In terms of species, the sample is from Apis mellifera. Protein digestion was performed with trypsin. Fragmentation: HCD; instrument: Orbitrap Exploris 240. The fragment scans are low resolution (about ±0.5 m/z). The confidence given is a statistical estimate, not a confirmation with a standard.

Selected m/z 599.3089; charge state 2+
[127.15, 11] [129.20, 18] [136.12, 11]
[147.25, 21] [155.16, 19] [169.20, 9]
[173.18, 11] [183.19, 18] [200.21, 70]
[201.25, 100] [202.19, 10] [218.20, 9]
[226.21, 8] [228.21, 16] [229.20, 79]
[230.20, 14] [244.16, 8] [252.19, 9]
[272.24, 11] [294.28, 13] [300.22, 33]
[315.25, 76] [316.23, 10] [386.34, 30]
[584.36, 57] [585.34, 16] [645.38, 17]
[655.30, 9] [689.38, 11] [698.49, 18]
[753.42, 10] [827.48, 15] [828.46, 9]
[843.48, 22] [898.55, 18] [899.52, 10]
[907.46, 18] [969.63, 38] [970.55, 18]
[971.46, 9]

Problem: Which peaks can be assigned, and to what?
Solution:
- y1 +K, 147.25
- y2 +A, 218.20
- y3 +P, 315.25
- y4 +A, 386.34
- y6 +PT, 584.36
- y7 +N, 698.49
- y8 +E, 827.48
- y9 +A, 898.55
- y10 +A, 969.63
- b2 +VE, 229.20
- b3 +A, 300.22
- y1-H2O, 129.20
- y2-H2O, 200.21
- a2, 201.25
- a3, 272.24
- y6 iso1, 585.34
- y8 iso1, 828.46
- y9 iso1, 899.52
- y10 iso1, 970.55

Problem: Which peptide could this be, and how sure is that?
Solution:
1) VEAAENPTAPAK (confidence 99%)

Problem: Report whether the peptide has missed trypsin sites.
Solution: No.

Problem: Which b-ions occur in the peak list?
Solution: b2 and b3.

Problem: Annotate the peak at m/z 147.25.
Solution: What appears at m/z 147.25 is y1, namely the last residue (K), charge 1+.

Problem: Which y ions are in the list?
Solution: y1, y2, y3, y4, y6, y7, y8, y9 and y10.